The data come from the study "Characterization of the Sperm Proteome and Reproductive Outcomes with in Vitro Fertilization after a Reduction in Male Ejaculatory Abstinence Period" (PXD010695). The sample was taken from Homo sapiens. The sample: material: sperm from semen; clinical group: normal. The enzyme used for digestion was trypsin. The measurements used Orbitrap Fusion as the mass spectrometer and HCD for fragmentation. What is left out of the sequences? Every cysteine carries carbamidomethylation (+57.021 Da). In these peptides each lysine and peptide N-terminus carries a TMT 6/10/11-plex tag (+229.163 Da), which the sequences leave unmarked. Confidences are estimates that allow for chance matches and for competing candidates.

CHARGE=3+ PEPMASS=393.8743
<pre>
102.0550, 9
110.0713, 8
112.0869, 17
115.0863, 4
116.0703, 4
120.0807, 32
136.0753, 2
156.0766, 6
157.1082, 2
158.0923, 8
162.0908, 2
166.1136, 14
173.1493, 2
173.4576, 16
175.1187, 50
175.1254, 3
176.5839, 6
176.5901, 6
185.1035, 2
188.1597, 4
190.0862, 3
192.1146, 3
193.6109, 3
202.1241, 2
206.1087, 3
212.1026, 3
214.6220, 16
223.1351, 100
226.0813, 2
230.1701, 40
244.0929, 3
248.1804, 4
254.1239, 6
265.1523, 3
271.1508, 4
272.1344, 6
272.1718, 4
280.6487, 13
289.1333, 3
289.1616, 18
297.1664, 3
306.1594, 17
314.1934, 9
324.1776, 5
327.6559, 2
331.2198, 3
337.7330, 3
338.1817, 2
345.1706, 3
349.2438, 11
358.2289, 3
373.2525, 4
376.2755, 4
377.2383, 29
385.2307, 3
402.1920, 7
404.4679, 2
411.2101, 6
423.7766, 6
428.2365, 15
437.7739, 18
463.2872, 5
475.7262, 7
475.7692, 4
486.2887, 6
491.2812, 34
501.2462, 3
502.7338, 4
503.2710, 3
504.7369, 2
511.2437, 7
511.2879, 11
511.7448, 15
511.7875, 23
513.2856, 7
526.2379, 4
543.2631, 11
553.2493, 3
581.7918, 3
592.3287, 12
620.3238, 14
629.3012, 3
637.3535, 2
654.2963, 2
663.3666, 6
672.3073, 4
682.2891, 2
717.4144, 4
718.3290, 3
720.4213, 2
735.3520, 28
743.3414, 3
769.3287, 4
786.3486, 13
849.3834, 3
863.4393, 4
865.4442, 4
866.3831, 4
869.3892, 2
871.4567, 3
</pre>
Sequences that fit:
* FNEN(deam)NRR 99%
PTMs: deamidation on N4; Precursor error: +1.3 ppm; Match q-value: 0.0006; Species: Homo sapiens; Neutral mass: 1178.601 Da
Assigned peaks:
102.0550 → imm(E)
112.0869 → imm(R-NH3)
120.0807 → imm(F)
157.1082 → y1-H2O
158.0923 → y1-NH3
166.1136 → y2++
175.1187 → y1
214.6220 → y3-NH3++
223.1351 → y3++
226.0813 → internal NE-H2O
230.1701 → whole tag
244.0929 → internal NE
271.1508 → internal NR
272.1344 → y4-NH3++
280.6487 → y4++
314.1934 → y2-NH3
331.2198 → y2
345.1706 → y5++
349.2438 → a1
377.2383 → b1
402.1920 → y6++
428.2365 → y3-NH3
463.2872 → a2
491.2812 → b2
543.2631 → y4-NH3
592.3287 → a3
620.3238 → b3
672.3073 → y5-NH3
718.3290 → b4-NH3
735.3520 → b4
786.3486 → y6-NH3